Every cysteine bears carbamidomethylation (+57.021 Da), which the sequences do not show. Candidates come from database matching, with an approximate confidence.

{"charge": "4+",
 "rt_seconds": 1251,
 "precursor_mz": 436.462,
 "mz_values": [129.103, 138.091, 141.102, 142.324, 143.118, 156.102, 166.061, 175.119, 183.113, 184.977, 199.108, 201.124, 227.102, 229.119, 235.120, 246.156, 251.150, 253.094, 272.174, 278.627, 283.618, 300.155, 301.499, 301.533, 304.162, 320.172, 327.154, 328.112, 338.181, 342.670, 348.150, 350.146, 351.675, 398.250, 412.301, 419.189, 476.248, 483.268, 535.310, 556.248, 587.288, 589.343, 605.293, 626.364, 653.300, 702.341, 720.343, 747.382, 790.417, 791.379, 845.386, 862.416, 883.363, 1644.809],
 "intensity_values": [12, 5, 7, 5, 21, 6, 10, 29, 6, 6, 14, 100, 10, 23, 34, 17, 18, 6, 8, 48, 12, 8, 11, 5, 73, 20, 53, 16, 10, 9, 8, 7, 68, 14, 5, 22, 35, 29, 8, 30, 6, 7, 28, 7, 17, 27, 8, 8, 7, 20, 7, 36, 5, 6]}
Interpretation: DLAAVRHPDDPHDER
P(correct): 0.99
Mods: none | Chemical formula: C72H111N25O26 | Monoisotopic mass: 1741.8132 Da | Explained intensity: 49% | Cleavages seen: 9 of 14 | Measured neutral mass: 1741.819 Da | Residues whose order the peaks leave open: D1-L2, A4-R6, H7-P8
Assignments: {"175.119": "y1", "201.124": "a2", "229.119": "b2", "235.120": "int. HP", "253.094": "int. HD", "278.627": "y4 2+", "300.155": "b3", "304.162": "y2", "327.154": "y5 2+", "328.112": "int. PDD", "350.146": "int. HPD", "398.250": "int. AAVR", "419.189": "y3", "556.248": "y4", "626.364": "b6", "653.300": "y5", "720.343": "b13 2+", "883.363": "y7"}

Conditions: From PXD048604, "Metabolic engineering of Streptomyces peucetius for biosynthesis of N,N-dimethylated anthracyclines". Biological source: Streptomyces peucetius subsp. caesius. The proteins underwent trypsin digestion. Spectra were recorded on Q Exactive HF using HCD fragmentation.